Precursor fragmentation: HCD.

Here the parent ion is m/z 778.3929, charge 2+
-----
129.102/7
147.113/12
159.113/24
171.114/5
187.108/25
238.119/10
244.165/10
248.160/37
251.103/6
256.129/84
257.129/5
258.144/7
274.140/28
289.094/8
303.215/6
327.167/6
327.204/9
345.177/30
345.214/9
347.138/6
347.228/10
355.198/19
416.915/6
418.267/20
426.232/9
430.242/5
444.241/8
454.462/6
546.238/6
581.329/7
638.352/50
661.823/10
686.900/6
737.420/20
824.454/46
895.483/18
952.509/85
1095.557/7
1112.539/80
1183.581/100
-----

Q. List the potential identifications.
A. VSSVAC[+57.0215]GASVGYAVTK
Estimated confidence: 0.99
Other possibilities: -

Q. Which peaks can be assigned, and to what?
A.
ion	m/z
y1-H2O	129.102
y1	147.113
a2	159.113
internal-VA	171.114
b2	187.108
y2	248.160
b3-H2O	256.129
internal-SVA	258.144
b3	274.140
internal-AC[+57.0215]G	289.094
internal-SSVA	345.177
y3	347.228
b4-H2O	355.198
y4	418.267
b5-H2O	426.232
b5	444.241
y5	581.329
y6	638.352
y7	737.420
y8	824.454
y9	895.483
y10	952.509
y11	1112.539
y12	1183.581

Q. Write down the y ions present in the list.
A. y1, y2, y3, y4, y5, y6, y7, y8, y9, y10, y11 and y12.

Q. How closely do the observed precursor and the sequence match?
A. The theoretical m/z is 778.3929, which gives an error of 0.0 ppm.